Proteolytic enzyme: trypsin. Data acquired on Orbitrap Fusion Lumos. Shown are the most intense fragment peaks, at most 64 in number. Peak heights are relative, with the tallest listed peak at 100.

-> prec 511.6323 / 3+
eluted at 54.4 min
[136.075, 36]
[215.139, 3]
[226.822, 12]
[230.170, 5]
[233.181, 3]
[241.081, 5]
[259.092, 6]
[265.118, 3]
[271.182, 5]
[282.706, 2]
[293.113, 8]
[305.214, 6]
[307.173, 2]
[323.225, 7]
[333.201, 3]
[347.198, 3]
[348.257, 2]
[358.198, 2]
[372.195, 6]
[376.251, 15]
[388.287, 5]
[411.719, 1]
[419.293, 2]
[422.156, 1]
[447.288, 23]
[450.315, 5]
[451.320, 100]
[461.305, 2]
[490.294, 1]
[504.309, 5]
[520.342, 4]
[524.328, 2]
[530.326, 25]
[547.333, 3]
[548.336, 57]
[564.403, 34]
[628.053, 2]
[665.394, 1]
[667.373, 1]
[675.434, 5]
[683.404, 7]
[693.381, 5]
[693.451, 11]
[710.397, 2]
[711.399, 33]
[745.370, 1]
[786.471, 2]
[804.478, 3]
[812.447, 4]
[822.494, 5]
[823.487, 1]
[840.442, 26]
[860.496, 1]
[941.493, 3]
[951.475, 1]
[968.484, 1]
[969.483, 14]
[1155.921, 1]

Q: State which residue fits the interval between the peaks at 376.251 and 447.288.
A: Here the gap is 71.037, a match for alanine (A) with its residue mass of 71.037.

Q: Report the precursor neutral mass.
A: Subtract 1.00728 from the m/z and multiply the result by 3: 1531.875 Da.

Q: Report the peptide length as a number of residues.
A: Peptide length = 8 residues.

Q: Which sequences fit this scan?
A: (+304.21)-AATYEQ(+0.98)IK(+304.21) (confidence 99%)

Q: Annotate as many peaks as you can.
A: 136.08 -> imm. Y; 241.08 -> int(EQ(+0.98)-H2O); 259.09 -> int(EQ(+0.98)); 265.12 -> int(TY); 282.71 -> y2++; 293.11 -> int(YE); 305.21 -> tag ion; 348.26 -> a1; 376.25 -> b1; 419.29 -> a2; 422.16 -> int(YEQ(+0.98)); 447.29 -> b2; 451.32 -> y1; 520.34 -> a3; 530.33 -> b3-H2O; 548.34 -> b3; 564.40 -> y2; 675.43 -> y3-H2O; 683.40 -> a4; 693.45 -> y3; 711.40 -> b4; 804.48 -> y4-H2O; 812.45 -> a5; 822.49 -> y4; 840.44 -> b5; 941.49 -> a6; 951.48 -> b6-H2O; 969.48 -> b6

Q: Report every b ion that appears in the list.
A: b1, b2, b3, b4, b5 and b6.

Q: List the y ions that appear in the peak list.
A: y1, y2, y3 and y4.

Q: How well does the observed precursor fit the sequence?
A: From the calculated m/z, 511.6320, an error of +0.5 ppm follows.

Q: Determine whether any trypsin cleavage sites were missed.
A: No missed cleavages.